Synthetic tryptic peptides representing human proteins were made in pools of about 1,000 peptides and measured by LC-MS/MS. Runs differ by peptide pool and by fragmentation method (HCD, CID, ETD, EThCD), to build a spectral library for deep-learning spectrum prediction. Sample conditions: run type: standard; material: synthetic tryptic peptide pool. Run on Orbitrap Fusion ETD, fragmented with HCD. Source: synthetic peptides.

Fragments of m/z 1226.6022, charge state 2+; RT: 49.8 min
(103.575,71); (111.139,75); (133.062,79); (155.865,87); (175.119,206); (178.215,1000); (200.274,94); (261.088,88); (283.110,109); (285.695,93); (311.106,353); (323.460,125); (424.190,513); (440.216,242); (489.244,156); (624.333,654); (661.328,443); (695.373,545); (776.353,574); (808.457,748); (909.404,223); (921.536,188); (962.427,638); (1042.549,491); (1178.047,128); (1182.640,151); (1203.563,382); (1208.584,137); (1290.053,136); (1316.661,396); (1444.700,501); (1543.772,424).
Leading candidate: M(ox)YLEDQIVQLQLWDTAGQER, good
Mods: oxidation on M1 | Error: +6.4 ppm | Intensity explained: 44% | Measured neutral mass: 2451.190 Da | Residues whose order the peaks leave open: M1-Y2, E4-I7, V8-Q9, Q11-L12, T15-A16, G17-E19
Ion assignments:
ion	m/z
y1	175.119
a2	283.110
b2	311.106
b3	424.190
y4	489.244
y6	661.328
y7	776.353
b7	909.404
y8	962.427
y10	1203.563
y11	1316.661
y13	1543.772